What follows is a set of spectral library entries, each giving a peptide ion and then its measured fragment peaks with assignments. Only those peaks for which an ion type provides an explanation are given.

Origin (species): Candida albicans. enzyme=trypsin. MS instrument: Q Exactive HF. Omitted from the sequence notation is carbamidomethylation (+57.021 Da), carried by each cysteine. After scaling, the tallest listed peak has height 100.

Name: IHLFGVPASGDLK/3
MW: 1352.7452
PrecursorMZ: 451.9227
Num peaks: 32
120.081 25 imm F
129.102 51 y1-H2O
130.086 20 y1-NH3
141.102 31 PA-CO internal
147.113 34 y1
169.097 25 PA internal
223.155 17 a2
233.165 9 LF-CO internal
242.186 9 y2-H2O
251.150 58 b2
256.130 7 PAS internal
260.087 19 SGD internal
260.196 100 y2
261.158 6 LF internal
331.124 12 ASGD internal
335.181 5 y7-H2O++
344.187 79 y7++
364.234 28 b3
415.215 6 y4-NH3
417.248 7 LFGV internal
428.177 65 PASGD internal
432.247 10 y4
455.239 19 HLFG internal
501.266 6 y5-H2O
519.276 57 y5
540.328 19 a5
568.323 54 b5
572.306 6 y6-H2O
590.314 65 y6
639.396 21 a6
667.391 62 b6
687.365 90 y7
Conf.: 99%